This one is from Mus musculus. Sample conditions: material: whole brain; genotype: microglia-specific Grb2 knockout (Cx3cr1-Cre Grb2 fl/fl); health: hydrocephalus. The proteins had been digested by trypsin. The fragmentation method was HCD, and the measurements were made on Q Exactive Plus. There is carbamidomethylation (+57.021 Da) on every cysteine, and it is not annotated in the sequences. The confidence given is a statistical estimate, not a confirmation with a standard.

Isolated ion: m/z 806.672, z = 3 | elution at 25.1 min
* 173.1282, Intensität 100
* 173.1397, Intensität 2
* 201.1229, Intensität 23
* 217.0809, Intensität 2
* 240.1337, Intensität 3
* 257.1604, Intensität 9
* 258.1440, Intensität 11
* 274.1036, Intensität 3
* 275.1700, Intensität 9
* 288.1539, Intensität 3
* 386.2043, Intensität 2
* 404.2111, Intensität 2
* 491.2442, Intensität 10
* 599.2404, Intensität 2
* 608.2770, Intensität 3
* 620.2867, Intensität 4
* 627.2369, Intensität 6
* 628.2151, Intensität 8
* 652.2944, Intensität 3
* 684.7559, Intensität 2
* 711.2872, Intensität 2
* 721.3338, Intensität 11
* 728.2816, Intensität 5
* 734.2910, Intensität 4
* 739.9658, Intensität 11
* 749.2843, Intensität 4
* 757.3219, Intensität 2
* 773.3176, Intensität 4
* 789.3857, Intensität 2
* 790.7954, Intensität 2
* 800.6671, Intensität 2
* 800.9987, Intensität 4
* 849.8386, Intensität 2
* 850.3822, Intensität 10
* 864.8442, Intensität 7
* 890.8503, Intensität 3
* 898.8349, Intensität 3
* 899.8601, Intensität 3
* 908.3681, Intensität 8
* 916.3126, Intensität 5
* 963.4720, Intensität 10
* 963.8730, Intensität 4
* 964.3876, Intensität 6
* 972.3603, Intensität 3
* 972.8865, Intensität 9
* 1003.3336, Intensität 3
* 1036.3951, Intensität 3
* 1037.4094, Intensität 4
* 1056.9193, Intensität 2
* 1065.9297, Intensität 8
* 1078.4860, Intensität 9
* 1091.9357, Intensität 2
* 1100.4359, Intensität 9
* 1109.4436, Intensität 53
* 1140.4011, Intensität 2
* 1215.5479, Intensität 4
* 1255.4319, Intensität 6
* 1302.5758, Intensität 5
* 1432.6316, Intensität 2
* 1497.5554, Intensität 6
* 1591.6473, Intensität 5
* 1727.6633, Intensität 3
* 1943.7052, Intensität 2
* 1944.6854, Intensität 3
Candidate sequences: {"TVSGEESHCESHDLETESEQK": "secure, 99%"}
Modified residues: only the fixed ones
Theoretical neutral mass: 2416.9925 Da
Intensity explained: 76%
Organism: Mus musculus
Neutral mass: 2416.994 Da
Fragment ions: a(2) at 173.1282, b(2) at 201.1229, ES internal at 217.0809, y(2)-18 at 257.1604, y(2)-17 at 258.1440, SGE internal at 274.1036, y(2) at 275.1700, b(3) at 288.1539, y(3)-18 at 386.2043, y(3) at 404.2111, y(4) at 491.2442, y(10)(2+) at 608.2770, y(5) at 620.2867, y(6) at 721.3338, b(13)(2+) at 728.2816, y(19)(3+) at 739.9658, prec-18(3+) at 800.6671, prec-17(3+) at 800.9987, y(7) at 850.3822, b(16)-18(2+) at 890.8503, b(16)(2+) at 899.8601, y(15)(2+) at 908.3681, b(17)(2+) at 964.3876, y(16)(2+) at 972.8865, y(17)(2+) at 1037.4094, y(18)-18(2+) at 1056.9193, y(18)(2+) at 1065.9297, y(9) at 1078.4860, y(19)-18(2+) at 1100.4359, y(19)(2+) at 1109.4436, y(10) at 1215.5479, y(11) at 1302.5758, y(13) at 1591.6473